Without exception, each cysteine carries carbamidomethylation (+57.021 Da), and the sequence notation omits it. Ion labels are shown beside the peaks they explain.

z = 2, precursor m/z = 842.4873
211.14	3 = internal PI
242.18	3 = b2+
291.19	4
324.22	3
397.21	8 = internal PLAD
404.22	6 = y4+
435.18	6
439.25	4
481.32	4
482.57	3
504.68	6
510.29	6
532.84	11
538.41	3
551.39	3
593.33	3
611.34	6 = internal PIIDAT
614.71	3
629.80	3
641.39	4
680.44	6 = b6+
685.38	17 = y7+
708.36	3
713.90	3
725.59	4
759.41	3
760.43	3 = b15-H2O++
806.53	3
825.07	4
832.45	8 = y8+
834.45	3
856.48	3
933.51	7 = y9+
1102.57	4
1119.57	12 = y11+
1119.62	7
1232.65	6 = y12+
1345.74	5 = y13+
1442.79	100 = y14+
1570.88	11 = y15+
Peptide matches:
- LKPIIDATFPLADAAK (0.99)
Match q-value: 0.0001; Protein match: NAD(P)H quinone oxidoreductase, PIG3 family (CCNA_03402, A0A0H3CBI0); Protein positions: 291-306; Taxon: Caulobacter vibrioides; Observed mass: 1682.960 Da; Order not fixed by the main ion series: P10-A12, D13-K16

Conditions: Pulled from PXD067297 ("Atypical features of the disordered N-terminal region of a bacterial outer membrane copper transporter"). The sample was taken from Caulobacter vibrioides NA1000. Conditions of this sample: strain: NA1000; medium: PYE. Protein digestion was performed with trypsin. Instrument used: timsTOF Pro.